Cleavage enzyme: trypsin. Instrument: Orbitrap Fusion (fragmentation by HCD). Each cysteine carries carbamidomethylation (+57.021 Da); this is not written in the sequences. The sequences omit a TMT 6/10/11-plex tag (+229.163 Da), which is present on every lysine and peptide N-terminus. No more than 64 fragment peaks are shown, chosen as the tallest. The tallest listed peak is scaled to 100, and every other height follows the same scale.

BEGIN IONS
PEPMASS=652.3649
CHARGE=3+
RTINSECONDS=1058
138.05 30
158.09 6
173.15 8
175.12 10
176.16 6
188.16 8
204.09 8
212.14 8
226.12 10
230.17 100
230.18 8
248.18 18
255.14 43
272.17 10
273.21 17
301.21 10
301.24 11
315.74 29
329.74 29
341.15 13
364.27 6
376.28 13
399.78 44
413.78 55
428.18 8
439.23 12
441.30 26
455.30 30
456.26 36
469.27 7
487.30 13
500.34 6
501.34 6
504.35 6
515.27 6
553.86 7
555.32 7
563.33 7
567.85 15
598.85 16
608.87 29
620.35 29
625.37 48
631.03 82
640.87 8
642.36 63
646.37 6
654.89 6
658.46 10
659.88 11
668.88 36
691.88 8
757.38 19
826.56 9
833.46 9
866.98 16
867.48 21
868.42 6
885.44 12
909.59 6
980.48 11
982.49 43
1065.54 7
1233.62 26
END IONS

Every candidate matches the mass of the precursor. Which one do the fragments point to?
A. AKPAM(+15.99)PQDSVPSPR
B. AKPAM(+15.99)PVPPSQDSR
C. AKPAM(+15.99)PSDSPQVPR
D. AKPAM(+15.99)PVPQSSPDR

A. Series b and y, matched ions: 14 for A, 9 for B, 10 for C and 10 for D.

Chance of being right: 0.99
Peak labels:
158.09: y1-NH3
175.12: y1
230.17: intact tag
255.14: y2-NH3
272.17: y2
273.21: a1
301.21: b1
329.74: b2 2+
341.15: internal-PQD
413.78: b4 2+
428.18: internal-PQDS
439.23: y4-NH3
456.26: y4
487.30: b5 2+
555.32: y5
631.03: precursor-CH4SO 3+
642.36: y6
658.46: b2
691.88: b9-H2O 2+
757.38: y7
826.56: b4
833.46: b12-H2O 2+
868.42: y8-NH3
885.44: y8
909.59: b5-CH4SO
982.49: y9
1065.54: y10-CH4SO
1233.62: y12-CH4SO